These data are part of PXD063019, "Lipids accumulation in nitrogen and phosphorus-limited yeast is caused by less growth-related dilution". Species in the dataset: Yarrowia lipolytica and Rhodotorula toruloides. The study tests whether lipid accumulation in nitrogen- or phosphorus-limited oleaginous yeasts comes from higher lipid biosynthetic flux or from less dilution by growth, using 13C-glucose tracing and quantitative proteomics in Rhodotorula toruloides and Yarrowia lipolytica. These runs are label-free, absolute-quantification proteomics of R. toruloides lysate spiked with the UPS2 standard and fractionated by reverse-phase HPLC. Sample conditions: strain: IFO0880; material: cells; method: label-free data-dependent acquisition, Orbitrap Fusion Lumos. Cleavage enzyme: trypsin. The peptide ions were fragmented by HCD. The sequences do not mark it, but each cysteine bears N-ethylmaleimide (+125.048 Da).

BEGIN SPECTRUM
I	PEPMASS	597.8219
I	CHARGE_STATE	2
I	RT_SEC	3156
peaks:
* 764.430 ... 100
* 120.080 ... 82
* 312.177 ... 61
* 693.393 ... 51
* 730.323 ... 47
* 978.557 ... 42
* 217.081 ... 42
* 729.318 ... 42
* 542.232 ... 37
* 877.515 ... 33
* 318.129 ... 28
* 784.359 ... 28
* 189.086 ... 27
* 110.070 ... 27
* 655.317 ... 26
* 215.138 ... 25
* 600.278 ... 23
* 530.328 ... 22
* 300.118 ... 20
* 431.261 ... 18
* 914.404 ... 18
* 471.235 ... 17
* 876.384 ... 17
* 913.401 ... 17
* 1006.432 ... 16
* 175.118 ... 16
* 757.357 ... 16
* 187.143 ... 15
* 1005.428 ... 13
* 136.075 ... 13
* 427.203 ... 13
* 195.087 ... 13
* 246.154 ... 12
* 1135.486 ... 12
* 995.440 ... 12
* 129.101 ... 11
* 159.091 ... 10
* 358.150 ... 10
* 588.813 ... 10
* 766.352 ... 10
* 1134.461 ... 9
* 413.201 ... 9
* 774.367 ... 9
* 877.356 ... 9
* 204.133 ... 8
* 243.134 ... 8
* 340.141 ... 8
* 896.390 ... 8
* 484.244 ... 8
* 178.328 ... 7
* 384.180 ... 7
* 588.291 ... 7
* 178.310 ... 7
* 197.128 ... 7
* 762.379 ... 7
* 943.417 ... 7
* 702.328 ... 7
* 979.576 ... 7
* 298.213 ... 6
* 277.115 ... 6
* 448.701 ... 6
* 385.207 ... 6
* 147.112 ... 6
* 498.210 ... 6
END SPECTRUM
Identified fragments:
y(1) +K	147.11
y(2) +G	204.13
y(5) +GGL	431.26
y(6) +V	530.33
y(7) +Y	693.39
y(8) +A	764.43
y(9) +L	877.52
y(10) +T	978.56
b(2) +SE	217.08
b(3) +T	318.13
y(1)-H2O	129.10
b(3)-H2O	300.12
b(4)-H2O	413.20
b(5)-H2O	484.24
a(2)	189.09
prec-H2O^2+	588.81
immonium Y	136.08
Potential peptides:
#1 SETLAYVGGLGK (confident)
PTMs: none
Explained intensity: 37%
Further peaks fit a co-eluting peptide: HGYIEEFEEIDDHR/3 at m/z 596.93, with y(1) 175.12, b(2) 195.09, y(2) 312.18, b(3) 358.15, y(3) 427.20, b(4) 471.24, y(4) 542.23, b(5) 600.28, y(5) 655.32, b(6) 729.32, y(6) 784.36, b(7) 876.38, y(7) 913.40, b(8) 1005.43